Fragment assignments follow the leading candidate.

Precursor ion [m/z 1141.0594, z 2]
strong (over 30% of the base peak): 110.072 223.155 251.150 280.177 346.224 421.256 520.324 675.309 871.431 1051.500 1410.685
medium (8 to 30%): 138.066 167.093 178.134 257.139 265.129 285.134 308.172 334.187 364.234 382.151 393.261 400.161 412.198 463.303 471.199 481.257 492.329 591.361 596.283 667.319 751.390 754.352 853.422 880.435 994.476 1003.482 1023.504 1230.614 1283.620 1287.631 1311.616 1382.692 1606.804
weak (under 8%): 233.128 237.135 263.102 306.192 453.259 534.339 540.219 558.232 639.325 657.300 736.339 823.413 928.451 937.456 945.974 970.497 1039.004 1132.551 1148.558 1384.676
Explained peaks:
675.309	y6
871.431	y8
970.497	y9
1230.614	y11
308.172	b2
421.256	b3
520.324	b4
591.361	b5
751.390	b6
880.435	b7
937.456	b8
1051.500	b9
1148.558	b10
1311.616	b11
1410.685	b12
1606.804	b14
945.974	b16(2+)
1003.482	b17(2+)
1039.004	b18(2+)
657.300	y6-H2O
853.422	y8-H2O
994.476	b17-H2O(2+)
167.093	a1
280.177	a2
393.261	a3
492.329	a4
1023.504	a9
1283.620	a11
1382.692	a12
1132.551	prec-NH3(2+)
237.135	VH internal
257.139	HF-CO internal
263.102	FD internal
285.134	HF internal
334.187	PVH internal
400.161	HFD internal
471.199	HFDA internal
481.257	PVHF internal
596.283	PVHFD internal
667.319	PVHFDA internal
110.072	imm(H)
Peptide candidates: {"H[Carbamidomethyl]IIVAC[Carbamidomethyl]EGNPYVPVHFDASV": 0.25, "[Carbamidomethyl]-HIIVAC[Carbamidomethyl]EGNPYVPVHFDASV": 0.20, "HIIVAC[Carbamidomethyl]E[Carbamidomethyl]GNPYVPVHFDASV": 0.10, "another sequence or form": 0.45}
Neutral mass: 2280.104 Da

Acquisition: Species in the dataset: Escherichia coli and Homo sapiens. UV crosslinking of cells, OOPS interface enrichment of RNA-protein complexes, RNase release of proteins, tryptic digestion; nanoLC C18 50 cm, data-dependent top-20 HCD on Q Exactive (HEK293) or Orbitrap Lumos. Conditions of this sample: strain: HEK-293; material: cells; method: Q Exactive, data-dependent HCD, unlabeled. Cleavage enzyme: trypsin. Fragmentation: HCD.